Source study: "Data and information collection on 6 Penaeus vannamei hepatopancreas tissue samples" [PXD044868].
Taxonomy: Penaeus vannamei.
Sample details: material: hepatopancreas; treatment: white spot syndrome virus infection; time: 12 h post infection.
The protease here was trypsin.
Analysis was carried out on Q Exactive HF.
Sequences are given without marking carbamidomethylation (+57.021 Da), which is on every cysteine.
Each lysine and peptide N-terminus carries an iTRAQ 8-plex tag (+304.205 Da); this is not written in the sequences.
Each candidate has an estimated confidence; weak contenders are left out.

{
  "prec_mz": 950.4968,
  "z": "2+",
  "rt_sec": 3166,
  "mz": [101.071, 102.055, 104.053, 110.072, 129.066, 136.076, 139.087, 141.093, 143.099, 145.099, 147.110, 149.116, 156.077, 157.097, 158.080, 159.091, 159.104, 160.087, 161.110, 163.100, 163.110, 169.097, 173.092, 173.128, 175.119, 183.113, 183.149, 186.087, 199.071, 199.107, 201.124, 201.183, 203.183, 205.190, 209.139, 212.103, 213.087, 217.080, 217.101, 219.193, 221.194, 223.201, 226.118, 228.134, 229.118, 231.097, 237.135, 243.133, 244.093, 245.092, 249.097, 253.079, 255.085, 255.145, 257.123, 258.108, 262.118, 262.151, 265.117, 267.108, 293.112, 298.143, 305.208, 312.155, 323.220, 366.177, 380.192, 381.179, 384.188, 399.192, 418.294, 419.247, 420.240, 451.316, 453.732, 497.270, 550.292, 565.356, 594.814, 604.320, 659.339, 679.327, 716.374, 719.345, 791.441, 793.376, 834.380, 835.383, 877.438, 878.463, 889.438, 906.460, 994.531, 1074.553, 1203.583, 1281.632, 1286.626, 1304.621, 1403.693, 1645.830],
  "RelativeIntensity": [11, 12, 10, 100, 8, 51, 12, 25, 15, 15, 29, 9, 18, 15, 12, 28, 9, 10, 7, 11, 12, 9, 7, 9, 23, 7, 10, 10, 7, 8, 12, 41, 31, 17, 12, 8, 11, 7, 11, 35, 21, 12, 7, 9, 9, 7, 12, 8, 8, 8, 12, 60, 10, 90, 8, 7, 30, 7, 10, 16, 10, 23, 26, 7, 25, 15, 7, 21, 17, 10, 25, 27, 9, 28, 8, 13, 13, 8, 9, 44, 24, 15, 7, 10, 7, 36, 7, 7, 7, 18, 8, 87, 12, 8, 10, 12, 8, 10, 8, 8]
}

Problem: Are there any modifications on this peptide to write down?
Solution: Nope.

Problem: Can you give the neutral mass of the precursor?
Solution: Neutral mass = 2 × (m/z − 1.00728) = 1898.979 Da.

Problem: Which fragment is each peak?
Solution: y2 +HV 255.145; y3 +E 384.188; y4 +L 497.270; y9 994.531; b1 +N 419.247; b2 +M 550.292; b3 +E 679.327; b4 +N 793.376; b5 +L 906.460; b7 +PA 1074.553; b8 +E 1203.583; b9 +T 1304.621; b10 +V 1403.693; b12 +LE 1645.830; y2-H2O 237.135; y3-H2O 366.177; b5-NH3 889.438; b9-H2O 1286.626; a5 878.463; int LEH 380.192; immonium E 102.055; immonium M 104.053; immonium H 110.072

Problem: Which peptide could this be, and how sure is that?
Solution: NMENLPAETVLEHV (confidence 0.99)

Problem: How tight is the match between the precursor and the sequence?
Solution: Against the calculated m/z of 950.4930, the error is +4.0 ppm.

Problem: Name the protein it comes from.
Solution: Putative peroxisomal N(1)-acetyl-spermine/spermidine oxidase-like isoform X1 (C7M84_021663, A0A423U8D3), residues 376 to 389; it is shared, with other genes numbering 1.

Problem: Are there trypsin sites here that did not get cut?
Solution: No site was missed.

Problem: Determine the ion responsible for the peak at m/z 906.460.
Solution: m/z 906.460 represents b5, namely the first 5 residues (NMENL), charge 1+.